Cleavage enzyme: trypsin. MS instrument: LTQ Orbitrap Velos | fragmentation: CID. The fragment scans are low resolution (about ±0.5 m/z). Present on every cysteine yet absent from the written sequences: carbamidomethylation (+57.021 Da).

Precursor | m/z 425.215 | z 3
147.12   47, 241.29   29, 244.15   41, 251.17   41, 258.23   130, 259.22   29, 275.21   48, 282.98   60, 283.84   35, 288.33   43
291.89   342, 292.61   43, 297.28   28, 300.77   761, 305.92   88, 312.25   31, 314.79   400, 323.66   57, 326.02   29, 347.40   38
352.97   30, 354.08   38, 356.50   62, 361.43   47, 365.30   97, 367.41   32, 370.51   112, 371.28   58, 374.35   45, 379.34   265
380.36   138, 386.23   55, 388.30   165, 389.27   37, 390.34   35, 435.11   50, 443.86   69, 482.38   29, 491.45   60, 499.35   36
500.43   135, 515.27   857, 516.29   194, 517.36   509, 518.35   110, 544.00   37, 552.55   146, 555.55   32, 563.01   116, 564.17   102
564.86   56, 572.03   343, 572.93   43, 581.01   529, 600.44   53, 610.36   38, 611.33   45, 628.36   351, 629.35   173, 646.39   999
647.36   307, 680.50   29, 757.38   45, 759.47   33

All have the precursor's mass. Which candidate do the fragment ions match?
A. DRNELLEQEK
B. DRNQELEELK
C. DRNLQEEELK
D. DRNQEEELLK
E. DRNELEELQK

(E)
b and y ions that find a matching peak: 13 for A, 7 for B, 9 for C, 5 for D and 19 for E.

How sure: probable, 90%
Explained peaks: 147.12 y1+ | 244.15 a2+ | 258.23 y2-NH3+ or b4++ | 275.21 y2+ | 305.92 b5-H2O++ | 314.79 b5++ | 379.34 b6++ | 386.23 b3+ | 388.30 y3+ | 389.27 y3+ 13C | 443.86 b7++ | 499.35 y4-H2O+ | 500.43 b8++ | 515.27 b4+ | 516.29 b4+ 13C | 517.36 y4+ | 518.35 y4+ 13C | 610.36 b5-H2O+ | 628.36 b5+ | 629.35 b5+ 13C | 646.39 y5+ | 647.36 y5+ 13C | 757.38 b6+ | 759.47 y6+